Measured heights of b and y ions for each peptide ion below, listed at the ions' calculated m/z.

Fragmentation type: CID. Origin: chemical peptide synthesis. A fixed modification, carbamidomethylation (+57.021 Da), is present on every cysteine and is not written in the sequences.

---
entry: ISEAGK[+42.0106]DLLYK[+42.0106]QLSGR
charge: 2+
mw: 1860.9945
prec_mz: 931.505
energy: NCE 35
mass: [319.172,330.166,401.203,432.257,458.225,485.266,560.315,628.330,651.851,715.880,730.421,731.407,743.357,766.925,815.938,831.446,856.441,874.963,893.484,969.525,1006.568,1119.652,1132.589,1234.679,1302.694,1430.753,1543.837,1630.869,1687.890]
relInt: [0.12,0.01,0.02,0.15,0.02,0.04,0.20,0.05,0.02,0.02,0.43,0.09,0.52,0.07,0.10,0.01,0.18,0.04,0.94,0.05,0.58,0.61,0.04,1.00,0.06,0.06,0.07,0.03,0.02]
annotation: ["y3+","b3+","b4+","y4+","b5+","b9++","y5+","b6+","b11++","b12++","y6+","y12++","b7+","y13++","b14++","y14++","b8+","y15++","y7+","b9+","y8+","y9+","b10+","y10+","b11+","b12+","b13+","b14+","b15+"]

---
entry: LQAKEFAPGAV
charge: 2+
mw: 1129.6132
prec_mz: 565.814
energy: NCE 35
mass: [189.123,242.150,246.145,285.666,313.187,343.198,414.235,441.282,443.245,471.756,507.274,509.272,690.346,717.393,788.430,818.441,885.483,889.478,942.504,1013.541]
relInt: [0.01,0.08,0.01,0.02,0.03,0.64,0.13,0.02,0.04,0.07,0.74,0.05,0.02,0.16,1.00,0.04,0.02,0.22,0.03,0.02]
annotation: ["y2+","b2+","y3+","b5++","b3+","y4+","y5+","b4+","b8++","b9++","b10++","y10++","y7+","b6+","b7+","y8+","b8+","y9+","b9+","b10+"]

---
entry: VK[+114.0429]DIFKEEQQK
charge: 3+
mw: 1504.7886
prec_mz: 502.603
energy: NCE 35
mass: [147.113,229.124,275.171,285.666,331.161,342.214,359.200,395.209,403.230,423.248,457.241,468.743,487.769,525.285,532.273,552.290,570.325,582.798,616.320,661.315,680.349,703.867,717.393,789.410,845.488,936.479]
relInt: [0.02,0.01,0.03,0.03,0.02,0.08,0.03,0.20,0.05,0.01,0.30,0.19,0.18,0.62,0.15,0.07,0.10,1.00,0.10,0.44,0.07,0.60,0.23,0.10,0.03,0.02]
annotation: ["y1+","b3++","y2+","b4++","y5++","b2+","b5++","y6++","y3+","b6++","b3+","y7++","b7++","y8++","y4+","b8++","b4+","y9++","b9++","y5+","b10++","y10++","b5+","y6+","b6+","y7+"]

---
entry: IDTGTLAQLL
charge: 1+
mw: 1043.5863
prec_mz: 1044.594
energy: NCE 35
mass: [444.282,488.235,557.366,601.319,658.413,672.356,715.435,800.415,816.483,913.499,931.509]
relInt: [0.02,0.02,0.03,0.06,0.01,0.11,0.01,0.44,0.06,1.00,0.02]
annotation: ["y4+","b5+","y5+","b6+","y6+","b7+","y7+","b8+","y8+","b9+","y9+"]

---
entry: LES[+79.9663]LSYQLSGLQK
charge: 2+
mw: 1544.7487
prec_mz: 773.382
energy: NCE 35
mass: [243.134,275.171,388.255,410.132,445.277,468.761,512.277,523.216,532.309,568.819,610.248,645.393,652.318,716.840,901.370,936.515,1014.454,1023.547,1101.486,1136.631,1158.508,1271.592,1303.629,1399.651]
relInt: [0.13,0.09,0.05,0.06,0.43,0.01,0.19,0.03,0.81,0.05,0.10,0.62,0.10,0.16,0.10,0.56,0.09,1.00,0.03,0.10,0.03,0.08,0.20,0.08]
annotation: ["b2+","y2+","y3+","b3+","y4+","y8++","y9++","b4+","y5+","y10++","b5+","y6+","y11++","y12++","b7+","y8+","b8+","y9+","b9+","y10+","b10+","b11+","y11+","b12+"]

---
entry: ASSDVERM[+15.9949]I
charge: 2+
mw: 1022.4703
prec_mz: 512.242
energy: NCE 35
mass: [159.076,279.137,282.644,332.178,361.135,373.177,389.692,433.208,435.238,446.695,460.204,476.724,564.281,589.246,663.349,745.348,778.376,865.408,892.383]
relInt: [0.04,0.10,0.01,0.01,0.15,0.03,0.04,0.73,0.42,1.00,0.42,0.24,0.96,0.15,0.37,0.18,0.25,0.42,0.17]
annotation: ["b2+","y2+","y4++","y5++","b4+","b7++","y6++","y7++","y3+","b8++","b5+","y8++","y4+","b6+","y5+","b7+","y6+","y7+","b8+"]

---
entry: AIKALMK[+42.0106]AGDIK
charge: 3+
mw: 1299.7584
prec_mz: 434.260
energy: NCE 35
mass: [147.113,157.115,185.128,252.145,260.197,313.223,314.696,337.198,375.224,384.261,399.749,402.718,459.260,463.778,494.778,497.345,503.282,521.292,558.826,577.834,615.368,628.385,673.388,798.491]
relInt: [0.02,0.09,0.08,0.01,0.30,0.03,0.03,0.08,0.01,0.01,0.28,0.13,0.02,0.01,0.04,0.25,0.34,0.18,1.00,0.01,0.04,0.06,0.08,0.03]
annotation: ["y1+","b3++","b2+","y5++","y2+","b3+","b6++","y6++","y3+","b4+","b7++","y7++","y8++","b9++","y9++","b5+","y5+","b10++","y10++","b11++","y11++","b6+","y6+","b7+"]

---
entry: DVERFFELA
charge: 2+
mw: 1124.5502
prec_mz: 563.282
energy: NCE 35
mass: [203.139,215.103,332.182,397.695,462.217,479.250,500.246,505.769,518.759,626.318,647.315,782.420,794.383,911.462,923.426,1036.510]
relInt: [0.08,0.03,0.06,0.02,0.12,0.04,0.04,0.11,1.00,0.02,0.05,0.02,0.19,0.07,0.53,0.03]
annotation: ["y2+","b2+","y3+","b6++","b7++","y4+","b4+","y8++","b8++","y5+","b5+","y6+","b6+","y7+","b7+","b8+"]

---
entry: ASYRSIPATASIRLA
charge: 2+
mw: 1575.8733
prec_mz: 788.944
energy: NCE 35
mass: [359.240,366.224,450.269,472.324,474.251,478.241,506.811,509.769,550.327,553.285,559.356,565.273,609.828,628.378,630.393,678.357,687.878,709.909,731.441,744.420,753.425,775.410,802.478,846.447,899.531,947.495,1012.615,1018.532,1099.647,1105.564,1218.648]
relInt: [0.03,0.02,0.03,0.04,0.03,0.11,0.01,0.02,0.02,0.05,0.07,0.09,0.03,0.21,0.07,0.30,0.87,0.14,0.15,0.53,0.42,0.06,0.04,0.08,1.00,0.07,0.16,0.11,0.36,0.11,0.07]
annotation: ["y3+","y7++","y9++","y4+","b9++","b4+","y10++","b10++","y11++","b11++","y5+","b5+","b12++","y12++","y6+","b6+","b13++","y13++","y7+","b14++","y14++","b7+","y8+","b8+","y9+","b9+","y10+","b10+","y11+","b11+","b12+"]

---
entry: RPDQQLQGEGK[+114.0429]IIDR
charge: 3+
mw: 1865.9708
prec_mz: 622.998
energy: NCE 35
mass: [175.119,185.098,249.127,254.161,258.661,290.146,313.156,369.188,379.730,403.230,408.240,433.728,462.238,472.762,497.247,501.272,516.314,526.760,555.270,565.302,625.305,676.339,685.873,732.881,738.389,749.902,758.452,789.423,807.416,815.473,846.937,855.942,866.448,923.469,944.516,1001.537,1052.512,1109.533,1129.596,1242.680]
relInt: [0.03,0.02,0.02,0.26,0.02,0.33,0.13,0.78,0.11,0.68,0.29,0.33,0.14,0.06,0.27,0.46,1.00,0.28,0.08,0.24,0.06,0.35,0.05,0.36,0.73,0.13,0.22,0.37,0.19,0.85,0.55,0.19,0.71,0.18,0.16,0.95,0.27,0.10,0.19,0.02]
annotation: ["y1+","b3++","b4++","b2+","y4++","y2+","b5++","b3+","y5++","y3+","y6++","b7++","b8++","y7++","b4+","y8++","y4+","b9++","b10++","y9++","b5+","b11++","y11++","b12++","b6+","y12++","y5+","b13++","y13++","y6+","b14++","y14++","b7+","b8+","y7+","y8+","b9+","b10+","y9+","y10+"]

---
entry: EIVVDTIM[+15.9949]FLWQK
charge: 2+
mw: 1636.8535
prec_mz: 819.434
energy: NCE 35
mass: [243.134,275.171,342.202,441.271,461.251,556.298,574.335,648.836,657.345,698.371,721.403,754.913,770.429,868.439,917.465,981.523,1064.533,1082.570,1177.617,1197.597,1296.666,1363.697,1395.734,1491.755]
relInt: [0.03,0.07,0.09,0.06,1.00,0.04,0.17,0.08,0.06,0.11,0.29,0.02,0.08,0.32,0.12,0.12,0.11,0.16,0.58,0.45,0.23,0.13,0.07,0.09]
annotation: ["b2+","y2+","b3+","b4+","y3+","b5+","y4+","y10++","b6+","y11++","y5+","y12++","b7+","y6+","b8+","y7+","b9+","y8+","b10+","y9+","y10+","b11+","y11+","b12+"]

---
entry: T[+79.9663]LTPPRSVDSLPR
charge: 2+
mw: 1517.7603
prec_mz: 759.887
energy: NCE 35
mass: [272.172,465.262,472.288,513.788,562.315,587.315,612.838,669.380,686.383,773.415,932.460,1047.487,1247.603]
relInt: [0.01,0.01,0.63,0.02,1.00,0.03,0.30,0.29,0.01,0.01,0.02,0.18,0.02]
annotation: ["y2+","y8++","y4+","y9++","y10++","y5+","y11++","y12++","y6+","y7+","b8+","b9+","b11+"]